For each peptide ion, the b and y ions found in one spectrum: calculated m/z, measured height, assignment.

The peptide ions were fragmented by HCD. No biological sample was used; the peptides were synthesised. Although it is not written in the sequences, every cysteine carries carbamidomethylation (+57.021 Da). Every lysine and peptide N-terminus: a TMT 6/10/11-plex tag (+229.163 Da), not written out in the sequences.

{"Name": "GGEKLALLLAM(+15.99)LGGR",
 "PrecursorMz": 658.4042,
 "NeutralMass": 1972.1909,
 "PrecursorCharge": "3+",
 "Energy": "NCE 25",
 "mzs": [620.905, 677.447, 507.821, 564.363, 786.483, 712.966, 733.403, 620.318, 472.302, 846.487, 959.571, 750.979, 843.025, 415.760, 871.536, 900.047, 1030.608, 473.256, 549.281, 175.119, 289.162, 402.246, 232.140],
 "intensities": [999, 849, 609, 599, 440, 400, 330, 310, 300, 290, 250, 230, 210, 160, 150, 140, 140, 120, 100, 70, 70, 60, 50],
 "annotation": ["b8++", "b9++", "b6++", "b7++", "b11++", "b10++", "y7", "y6", "b5++", "y8", "y9", "y12++", "b12++", "b4++", "b13++", "b14++", "y10", "b3", "y5", "y1", "y3", "y4", "y2"]}

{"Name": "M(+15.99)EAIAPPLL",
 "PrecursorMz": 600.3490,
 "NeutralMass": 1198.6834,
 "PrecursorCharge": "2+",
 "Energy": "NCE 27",
 "mzs": [761.406, 439.292, 690.369, 342.239, 577.285, 510.329, 858.459, 1068.596, 132.102, 245.186, 506.248],
 "intensities": [999, 879, 190, 80, 50, 40, 20, 20, 10, 10, 10],
 "annotation": ["b5", "y4", "b4", "y3", "b3", "y5", "b6", "b8", "y1", "y2", "b2"]}

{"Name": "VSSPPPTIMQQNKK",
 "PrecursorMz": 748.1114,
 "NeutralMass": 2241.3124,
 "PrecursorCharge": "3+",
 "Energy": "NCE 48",
 "mzs": [503.303, 416.271, 329.239, 376.276, 600.355, 733.534, 773.463, 847.577, 895.509, 1234.734, 617.871, 821.989, 1103.694],
 "intensities": [999, 500, 440, 310, 60, 40, 40, 40, 40, 30, 20, 20, 20],
 "annotation": ["b3", "b2", "b1", "y1", "b4", "y2", "y9++", "y3", "b7", "y6", "y6++", "y10++", "y5"]}

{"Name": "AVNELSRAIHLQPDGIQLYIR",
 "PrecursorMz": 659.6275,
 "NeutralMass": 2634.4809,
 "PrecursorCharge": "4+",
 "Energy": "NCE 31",
 "mzs": [1074.594, 521.305, 660.883, 781.454, 717.425, 537.801, 592.353, 440.924, 692.409, 862.515, 478.619, 977.541, 564.350, 591.998, 611.006, 643.361, 175.119, 451.266, 691.387, 535.811, 648.700, 916.005, 1202.653, 288.203, 729.081, 805.493, 972.547, 1183.700],
 "intensities": [999, 826, 826, 711, 596, 480, 346, 288, 230, 230, 135, 115, 96, 96, 96, 77, 58, 58, 58, 38, 38, 38, 38, 19, 19, 19, 19, 19],
 "annotation": ["y9", "b12+++", "b10++", "b12++", "b11++", "y9++", "b9++", "b10+++", "y5", "y7", "b11+++", "y8", "y4", "b14+++", "b15+++", "b4", "y1", "y3", "b17+++", "b8++", "b16+++", "b15++", "y10", "y2", "b18+++", "y6", "b16++", "b9"]}

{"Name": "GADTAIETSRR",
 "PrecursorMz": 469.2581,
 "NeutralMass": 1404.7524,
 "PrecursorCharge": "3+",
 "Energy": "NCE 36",
 "mzs": [467.259, 645.341, 473.256, 175.119, 574.303, 260.154, 616.328, 648.342, 758.425, 519.300, 381.217, 324.675, 887.467, 416.735, 358.229, 418.252, 560.291, 166.114, 331.220],
 "intensities": [999, 949, 829, 569, 470, 390, 330, 210, 180, 170, 140, 110, 110, 60, 50, 50, 50, 30, 30],
 "annotation": ["y8++", "b5", "b3", "y1", "b4", "y4++", "b10++", "y5", "b6", "y4", "y6++", "y5++", "b7", "y7++", "b2", "y3", "y10++", "y2++", "y2"]}

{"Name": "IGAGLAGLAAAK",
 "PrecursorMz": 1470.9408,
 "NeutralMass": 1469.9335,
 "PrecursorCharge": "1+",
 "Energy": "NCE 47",
 "mzs": [528.334, 400.276, 471.313, 343.254, 641.418, 769.477, 712.456, 376.276, 447.313, 518.350, 882.561],
 "intensities": [999, 599, 599, 509, 480, 420, 300, 190, 110, 50, 50],
 "annotation": ["b4", "b2", "b3", "b1", "b5", "b7", "b6", "y1", "y2", "y3", "b8"]}

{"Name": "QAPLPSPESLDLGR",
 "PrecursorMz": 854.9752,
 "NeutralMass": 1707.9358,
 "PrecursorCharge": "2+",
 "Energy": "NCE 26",
 "mzs": [429.266, 345.224, 358.229, 1280.684, 639.403, 1070.548, 1364.726, 823.488, 1351.722, 660.367, 175.119, 886.463, 1049.583, 676.364, 232.140, 460.251, 526.319, 535.777, 1534.831, 973.495, 1183.632, 1249.699, 1477.810, 443.735, 573.336, 1136.615],
 "intensities": [999, 759, 589, 529, 460, 290, 240, 200, 200, 140, 80, 80, 80, 60, 40, 40, 40, 30, 30, 20, 20, 20, 20, 10, 10, 10],
 "annotation": ["b2", "y3", "b1", "y12", "b4", "y10", "b11", "b6", "y13", "y6", "y1", "y8", "b8", "y13++", "y2", "y4", "b3", "y10++", "b13", "y9", "y11", "b10", "b12", "y8++", "y5", "b9"]}

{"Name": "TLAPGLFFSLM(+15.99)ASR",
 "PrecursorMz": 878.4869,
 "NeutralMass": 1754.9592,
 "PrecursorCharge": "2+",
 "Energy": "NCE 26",
 "mzs": [515.339, 1241.635, 444.302, 331.218, 782.497, 1312.672, 175.119, 1425.756, 929.566, 974.476, 669.413, 1076.634, 333.188, 621.321, 680.340, 827.408, 1144.582, 1163.666, 1276.750, 1423.786, 1581.855, 262.151, 480.223, 593.308, 612.392],
 "intensities": [999, 430, 330, 200, 100, 100, 70, 70, 50, 40, 30, 30, 20, 20, 20, 20, 20, 20, 20, 20, 20, 10, 10, 10, 10],
 "annotation": ["b3", "y11", "b2", "b1", "b6", "y12", "y1", "y13", "b7", "y8", "b5", "b8", "y3", "y11++", "y6", "y7", "y10", "b9", "b10", "b11", "b13", "y2", "y4", "y5", "b4"]}

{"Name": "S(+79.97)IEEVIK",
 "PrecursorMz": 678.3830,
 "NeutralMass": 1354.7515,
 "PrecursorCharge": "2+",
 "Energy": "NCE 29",
 "mzs": [376.276, 489.360, 397.169, 717.471, 588.428, 959.597, 846.513, 639.295, 768.338, 867.406, 980.490, 510.253],
 "intensities": [999, 619, 569, 490, 450, 430, 420, 280, 250, 220, 170, 40],
 "annotation": ["y1", "y2", "b1", "y4", "y3", "y6", "y5", "b3", "b4", "b5", "b6", "b2"]}